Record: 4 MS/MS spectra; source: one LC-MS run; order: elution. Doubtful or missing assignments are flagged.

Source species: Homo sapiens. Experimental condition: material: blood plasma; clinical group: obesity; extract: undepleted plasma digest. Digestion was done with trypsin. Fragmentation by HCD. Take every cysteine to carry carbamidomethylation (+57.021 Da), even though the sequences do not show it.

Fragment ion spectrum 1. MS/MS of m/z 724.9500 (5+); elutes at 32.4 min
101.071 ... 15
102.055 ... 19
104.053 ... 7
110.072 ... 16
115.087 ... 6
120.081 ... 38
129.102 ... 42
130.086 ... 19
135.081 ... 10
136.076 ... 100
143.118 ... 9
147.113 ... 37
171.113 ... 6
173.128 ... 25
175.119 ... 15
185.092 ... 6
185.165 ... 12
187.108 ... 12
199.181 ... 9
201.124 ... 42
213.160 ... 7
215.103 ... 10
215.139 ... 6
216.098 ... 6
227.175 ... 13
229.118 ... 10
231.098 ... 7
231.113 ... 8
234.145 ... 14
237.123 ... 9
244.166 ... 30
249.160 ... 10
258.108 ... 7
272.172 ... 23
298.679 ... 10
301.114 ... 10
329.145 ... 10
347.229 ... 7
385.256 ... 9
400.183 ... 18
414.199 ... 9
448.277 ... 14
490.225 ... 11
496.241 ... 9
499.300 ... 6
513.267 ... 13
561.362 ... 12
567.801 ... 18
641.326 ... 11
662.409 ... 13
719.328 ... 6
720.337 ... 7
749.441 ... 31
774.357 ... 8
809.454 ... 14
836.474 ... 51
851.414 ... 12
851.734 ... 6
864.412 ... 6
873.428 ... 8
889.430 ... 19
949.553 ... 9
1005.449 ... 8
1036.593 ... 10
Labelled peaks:
y1 +K: 147.113
y2 +S: 234.145
y3 +L: 347.229
y4 +T: 448.277
y5 +L: 561.362
y6 +T: 662.409
y7 +S: 749.441
y8 +S: 836.474
y9 +L: 949.553
y10 +S: 1036.593
b2 +VD: 215.103
b3 +N: 329.145
b4 +A: 400.183
b5 +L: 513.267
b6 +Q: 641.326
y1-H2O: 129.102
y1-NH3: 130.086
b5-NH3: 496.241
a2: 187.108
int VT-CO: 173.128
int VT: 201.124
int TL: 215.139
int QS: 216.098
int TE: 231.098
int QE: 258.108
int DNA: 301.114
int DNAL: 414.199
immonium Q: 101.071
immonium E: 102.055
immonium Y: 136.076
Candidates:
* VDNALQSGNSQESVTEQDSKDSTYSLSSTLTLSK with an M+1 precursor (0.85)
* none of these (0.15)
Observed mass: 3619.714 Da (M+1 peak)

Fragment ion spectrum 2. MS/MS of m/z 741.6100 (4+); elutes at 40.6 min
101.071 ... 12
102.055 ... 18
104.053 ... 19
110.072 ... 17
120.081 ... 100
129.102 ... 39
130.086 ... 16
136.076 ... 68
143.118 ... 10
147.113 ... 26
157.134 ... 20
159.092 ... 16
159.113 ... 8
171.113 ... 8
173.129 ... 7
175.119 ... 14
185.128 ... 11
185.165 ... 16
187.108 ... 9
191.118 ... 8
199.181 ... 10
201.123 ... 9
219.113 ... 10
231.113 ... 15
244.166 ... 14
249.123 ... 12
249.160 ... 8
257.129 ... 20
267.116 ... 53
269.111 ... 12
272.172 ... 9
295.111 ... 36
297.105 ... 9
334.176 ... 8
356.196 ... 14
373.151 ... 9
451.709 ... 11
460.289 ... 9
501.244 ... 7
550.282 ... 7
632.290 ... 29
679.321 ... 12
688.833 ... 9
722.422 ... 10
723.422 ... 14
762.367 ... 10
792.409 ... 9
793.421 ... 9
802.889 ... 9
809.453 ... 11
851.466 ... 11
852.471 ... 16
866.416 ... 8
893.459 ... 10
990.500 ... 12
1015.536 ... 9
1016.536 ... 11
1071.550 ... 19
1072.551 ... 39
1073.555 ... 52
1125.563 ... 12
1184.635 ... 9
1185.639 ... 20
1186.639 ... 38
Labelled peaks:
y1 +R: 175.119
y2 +P: 272.172
y4 +MF: 550.282
y5 +E: 679.321
y6 +L: 792.409
y7 +T: 893.459
b8 2+: 451.709
b9 2+ +V: 501.244
b11 2+ +FD: 632.290
b12 2+ +I: 688.833
b13 2+ +F: 762.367
immonium Q: 101.071
immonium E: 102.055
immonium M: 104.053
immonium H: 110.072
immonium F: 120.081
immonium Y: 136.076
Candidates:
* HRGVYSSDVFDIFPGTYQTLEMFPR with an M+1 precursor (0.85)
* none of these (0.15)
From protein: Ceruloplasmin (CP, P00450)
Organism: Homo sapiens
Observed mass: 2962.411 Da (M+1 peak)

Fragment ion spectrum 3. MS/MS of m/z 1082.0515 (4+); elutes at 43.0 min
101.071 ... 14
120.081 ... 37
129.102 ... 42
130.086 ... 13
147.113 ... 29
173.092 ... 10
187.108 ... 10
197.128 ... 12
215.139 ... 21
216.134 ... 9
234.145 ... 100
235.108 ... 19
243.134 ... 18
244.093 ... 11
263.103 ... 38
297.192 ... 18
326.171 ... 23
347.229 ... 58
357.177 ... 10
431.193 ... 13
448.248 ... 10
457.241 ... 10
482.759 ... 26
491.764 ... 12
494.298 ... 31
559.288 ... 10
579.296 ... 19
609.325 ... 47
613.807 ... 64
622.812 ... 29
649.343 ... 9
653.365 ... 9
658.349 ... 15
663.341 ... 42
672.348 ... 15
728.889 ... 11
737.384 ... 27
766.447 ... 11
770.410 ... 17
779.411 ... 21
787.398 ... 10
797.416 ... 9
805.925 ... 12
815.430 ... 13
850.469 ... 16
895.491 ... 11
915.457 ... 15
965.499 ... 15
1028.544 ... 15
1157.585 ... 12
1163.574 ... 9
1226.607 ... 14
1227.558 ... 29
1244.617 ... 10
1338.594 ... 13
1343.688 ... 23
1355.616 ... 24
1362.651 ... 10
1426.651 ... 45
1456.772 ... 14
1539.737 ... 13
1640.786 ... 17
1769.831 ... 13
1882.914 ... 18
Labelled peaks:
y1 +K: 147.113
y2 +S: 234.145
y3 +L: 347.229
y4 +F: 494.298
y5 +D: 609.325
y6 +Q: 737.384
y7 +L: 850.469
y8 +D: 965.499
y10 +M(ox)D: 1227.558
y11 +Q: 1355.616
y12 +A: 1426.651
y13 +L: 1539.737
y14 +T: 1640.786
y15 +E: 1769.831
y16 +L: 1882.914
b2 +FD: 263.103
b4 +PA: 431.193
b5 +K: 559.288
b7 +LD: 787.398
b8 +Q: 915.457
b9 +I: 1028.544
b10 +E: 1157.585
b10 2+: 579.296
b11 +S: 1244.617
b11 2+: 622.812
b12 +V: 1343.688
b12 2+: 672.348
b13 +I: 1456.772
b13 2+: 728.889
b14 2+ +T: 779.411
y1-H2O: 129.102
y1-NH3: 130.086
y2-H2O: 216.134
y11-NH3: 1338.594
y12-CH4SO: 1362.651
b11-H2O: 1226.607
b11-H2O 2+: 613.807
b12-H2O 2+: 663.341
b14-H2O 2+: 770.410
b15-H2O 2+: 805.925
a2: 235.108
int TA: 173.092
int SV: 187.108
int IT-H2O: 197.128
int IT: 215.139
int IE: 243.134
int DQ: 244.093
int PAK: 297.192
int LDQ: 357.177
int NTQL: 457.241
int PAKLDQ: 653.365
immonium Q: 101.071
immonium F: 120.081
Candidates:
* FDPAKLDQIESVITATSANTQLVLETLAQM(ox)DDLQDFLSK (0.99)
Precursor mass error: +2.2 ppm
From protein: Inter-alpha-trypsin inhibitor heavy chain H2 (ITIH2, P19823)
Organism: Homo sapiens
Observed mass: 4324.177 Da

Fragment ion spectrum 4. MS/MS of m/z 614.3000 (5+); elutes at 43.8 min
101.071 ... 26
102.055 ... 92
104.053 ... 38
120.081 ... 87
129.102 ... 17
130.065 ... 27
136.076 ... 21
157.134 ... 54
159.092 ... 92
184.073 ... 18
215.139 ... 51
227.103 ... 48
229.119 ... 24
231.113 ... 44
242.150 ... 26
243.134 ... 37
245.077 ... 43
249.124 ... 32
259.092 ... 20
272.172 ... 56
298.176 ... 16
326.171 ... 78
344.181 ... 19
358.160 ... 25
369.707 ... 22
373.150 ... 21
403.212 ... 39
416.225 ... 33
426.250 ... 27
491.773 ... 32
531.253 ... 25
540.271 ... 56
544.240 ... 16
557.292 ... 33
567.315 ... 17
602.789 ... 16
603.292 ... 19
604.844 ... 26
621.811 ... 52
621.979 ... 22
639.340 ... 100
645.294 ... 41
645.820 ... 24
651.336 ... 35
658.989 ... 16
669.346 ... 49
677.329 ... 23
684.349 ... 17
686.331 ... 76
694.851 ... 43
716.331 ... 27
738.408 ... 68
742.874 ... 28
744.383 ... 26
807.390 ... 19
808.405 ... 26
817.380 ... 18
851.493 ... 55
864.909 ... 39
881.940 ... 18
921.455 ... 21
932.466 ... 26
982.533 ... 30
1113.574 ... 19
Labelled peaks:
y2 +PR: 272.172
y3 +M: 403.212
y4 +H: 540.271
y5 +V: 639.340
y6 +V: 738.408
y6 2+: 369.707
y7 +L: 851.493
y7 2+: 426.250
y8 +M: 982.533
y8 2+: 491.773
y9 +M: 1113.574
y9 2+: 557.292
y10 2+ +E: 621.811
y11 2+ +E: 686.331
y12 2+ +L: 742.874
y13 2+ +E: 807.390
y14 2+ +D: 864.909
y15 2+ +L: 921.455
b2 +EL: 243.134
b3 +T: 344.181
b6 +PEV: 669.346
y11-H2O 2+: 677.329
b3-H2O: 326.171
b6-H2O: 651.336
a1: 102.055
a2: 215.139
int PE: 227.103
int EV: 229.119
int DE: 245.077
int Q(deam)E: 259.092
int LDE: 358.160
int EWLD: 544.240
immonium M: 104.053
immonium W: 159.092
Candidates:
* ELTPEVLQ(deam)EWLDELEEMMLVVHMPR (0.55)
* ELTPEVLQEWLDELEEMMLVVHMPR with an M+1 precursor (0.45)
Either deamidation, or the instrument picked a heavier isotope.
From protein: Antithrombin-III (SERPINC1, P01008)
Organism: Homo sapiens
Observed mass: 3066.464 Da